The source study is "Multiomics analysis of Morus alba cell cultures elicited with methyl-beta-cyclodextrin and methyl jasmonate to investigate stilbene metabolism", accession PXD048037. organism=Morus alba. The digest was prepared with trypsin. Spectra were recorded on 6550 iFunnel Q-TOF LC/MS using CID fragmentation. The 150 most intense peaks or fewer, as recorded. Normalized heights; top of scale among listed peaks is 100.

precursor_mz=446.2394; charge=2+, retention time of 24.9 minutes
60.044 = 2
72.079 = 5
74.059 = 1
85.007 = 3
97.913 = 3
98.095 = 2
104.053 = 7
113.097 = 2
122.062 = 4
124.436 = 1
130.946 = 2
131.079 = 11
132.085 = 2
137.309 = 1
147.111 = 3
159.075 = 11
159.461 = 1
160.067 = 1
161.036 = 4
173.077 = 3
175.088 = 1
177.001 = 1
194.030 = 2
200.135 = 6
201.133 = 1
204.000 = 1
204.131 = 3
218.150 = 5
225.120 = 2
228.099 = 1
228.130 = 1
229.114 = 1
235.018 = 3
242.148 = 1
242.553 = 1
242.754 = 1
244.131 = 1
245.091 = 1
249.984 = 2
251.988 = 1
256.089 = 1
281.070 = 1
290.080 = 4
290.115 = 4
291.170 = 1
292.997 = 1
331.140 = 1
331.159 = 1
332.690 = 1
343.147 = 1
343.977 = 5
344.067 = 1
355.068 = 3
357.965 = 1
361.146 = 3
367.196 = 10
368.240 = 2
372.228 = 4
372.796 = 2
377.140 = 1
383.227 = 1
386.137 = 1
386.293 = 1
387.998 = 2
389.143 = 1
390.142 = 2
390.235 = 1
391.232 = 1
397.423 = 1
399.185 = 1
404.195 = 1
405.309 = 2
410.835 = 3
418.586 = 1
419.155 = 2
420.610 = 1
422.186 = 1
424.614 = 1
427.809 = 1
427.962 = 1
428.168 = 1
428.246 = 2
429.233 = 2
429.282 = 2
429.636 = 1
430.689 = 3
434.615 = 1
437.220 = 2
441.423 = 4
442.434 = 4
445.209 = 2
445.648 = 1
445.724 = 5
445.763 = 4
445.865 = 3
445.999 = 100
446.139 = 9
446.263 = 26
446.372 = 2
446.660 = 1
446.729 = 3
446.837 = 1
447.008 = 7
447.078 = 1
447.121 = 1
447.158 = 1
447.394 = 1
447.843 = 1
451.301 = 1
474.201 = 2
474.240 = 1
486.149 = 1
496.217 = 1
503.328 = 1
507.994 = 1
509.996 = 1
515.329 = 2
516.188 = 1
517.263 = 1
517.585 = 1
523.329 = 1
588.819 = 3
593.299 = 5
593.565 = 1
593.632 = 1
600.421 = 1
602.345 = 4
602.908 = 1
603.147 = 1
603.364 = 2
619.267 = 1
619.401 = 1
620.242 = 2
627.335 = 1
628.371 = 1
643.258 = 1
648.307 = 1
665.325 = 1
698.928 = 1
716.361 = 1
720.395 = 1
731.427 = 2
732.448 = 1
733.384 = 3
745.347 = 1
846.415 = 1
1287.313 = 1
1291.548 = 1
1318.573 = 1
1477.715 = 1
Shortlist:
#1 SAMSSPLAK: 0.80
Marked peaks:
147.11: y1 +K
218.15: y2 +A
602.35: y6
733.38: y7 +M
367.20: y7^2
159.08: b2 +SA
290.12: b3 +M
745.35: b8
716.36: y7-NH3
60.04: a1
131.08: a2
437.22: prec-H2O^2
104.05: imm(M)